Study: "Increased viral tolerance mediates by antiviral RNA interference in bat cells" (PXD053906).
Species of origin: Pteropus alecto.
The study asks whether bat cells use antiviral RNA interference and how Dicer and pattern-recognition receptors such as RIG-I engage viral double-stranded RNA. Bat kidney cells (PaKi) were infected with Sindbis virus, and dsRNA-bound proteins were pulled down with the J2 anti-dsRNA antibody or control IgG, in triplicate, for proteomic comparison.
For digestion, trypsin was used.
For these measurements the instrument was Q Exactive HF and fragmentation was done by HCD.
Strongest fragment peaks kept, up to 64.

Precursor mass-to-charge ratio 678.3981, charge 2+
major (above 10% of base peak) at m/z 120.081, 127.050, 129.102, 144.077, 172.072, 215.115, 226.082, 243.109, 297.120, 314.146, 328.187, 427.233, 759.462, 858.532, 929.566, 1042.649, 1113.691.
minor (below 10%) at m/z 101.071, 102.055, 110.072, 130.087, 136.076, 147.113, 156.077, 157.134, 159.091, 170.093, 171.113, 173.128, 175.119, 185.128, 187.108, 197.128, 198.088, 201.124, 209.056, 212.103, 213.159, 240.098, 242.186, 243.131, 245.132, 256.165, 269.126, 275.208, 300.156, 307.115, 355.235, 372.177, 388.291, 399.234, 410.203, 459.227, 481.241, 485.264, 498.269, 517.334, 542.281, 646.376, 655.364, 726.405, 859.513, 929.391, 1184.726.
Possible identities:
  [Carbamidomethyl]-NAAIAVLEELKK	long shot, 35%
Precursor neutral mass: 1354.782 Da
Labelled peaks:
243.109 b(2)
215.115 a(2)
314.146 b(3)
929.566 y(8)
1113.691 y(10)
172.072 b(1)
1042.649 y(9)
297.120 b(3)-NH3
144.077 a(1)
226.082 b(2)-NH3
129.102 y(1)-H2O
858.532 y(7)
759.462 y(6)
427.233 b(4)
372.177 internal-LEE
517.334 y(4)
275.208 y(2)
646.376 y(5)
147.113 y(1)
256.165 internal-AAI
498.269 b(5)
410.203 b(4)-NH3
185.128 internal-AI
388.291 y(3)
171.113 internal-AV
242.186 internal-LK
130.087 y(1)-NH3
481.241 b(5)-NH3
485.264 internal-LEEL
157.134 internal-AI-CO
102.055 imm(E)
355.235 internal-AIAV
213.159 internal-VL
1184.726 y(11)
399.234 a(4)